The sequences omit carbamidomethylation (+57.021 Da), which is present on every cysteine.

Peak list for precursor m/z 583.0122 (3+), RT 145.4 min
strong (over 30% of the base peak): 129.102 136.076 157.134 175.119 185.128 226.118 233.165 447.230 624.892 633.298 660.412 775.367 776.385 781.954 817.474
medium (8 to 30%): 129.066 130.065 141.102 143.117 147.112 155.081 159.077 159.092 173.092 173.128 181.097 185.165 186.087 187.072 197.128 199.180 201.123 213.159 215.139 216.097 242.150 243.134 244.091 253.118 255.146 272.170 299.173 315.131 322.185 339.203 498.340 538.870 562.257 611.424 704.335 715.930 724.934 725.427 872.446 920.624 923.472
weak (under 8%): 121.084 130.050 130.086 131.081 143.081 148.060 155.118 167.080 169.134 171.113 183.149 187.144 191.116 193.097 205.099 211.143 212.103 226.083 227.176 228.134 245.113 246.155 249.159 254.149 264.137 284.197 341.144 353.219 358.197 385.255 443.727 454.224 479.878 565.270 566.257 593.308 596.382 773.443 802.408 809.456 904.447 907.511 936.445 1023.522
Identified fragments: 175.119 [y1 +R]; 272.170 [y2 +P]; 385.255 [y3 +L]; 498.340 [y4 +L]; 611.424 [y5 +L]; 920.624 [y8 +PVI]; 538.870 [y9 2+ +R]; 596.382 [y10 2+ +D]; 624.892 [y11 2+ +G]; 660.412 [y12 2+ +A]; 724.934 [y13 2+ +E]; 781.954 [y14 2+ +N]; 817.474 [y15 2+ +A]; 185.128 [b2 +LA]; 299.173 [b3 +N]; 1023.522 [b10]; 255.146 [y2-NH3]; 715.930 [y13-H2O 2+]; 773.443 [y14-NH3 2+]; 157.134 [a2]; 244.091 [int AGD]; 315.131 [int ANE]
Proposed peptide: LANEAGDRPVILLLPR, 0.99
Modifications: none
Chemical formula: C78H135N23O22
Share of listed intensity explained: 39%
Cleavages seen: 14 of 15
Order not shown by the fragments: P9-V10

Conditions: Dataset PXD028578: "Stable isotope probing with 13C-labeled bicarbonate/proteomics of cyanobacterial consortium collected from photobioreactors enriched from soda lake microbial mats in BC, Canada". Sample species: Phormidium sp. OSCR. Protease used: trypsin. Instrument = Q Exactive; fragmentation = HCD.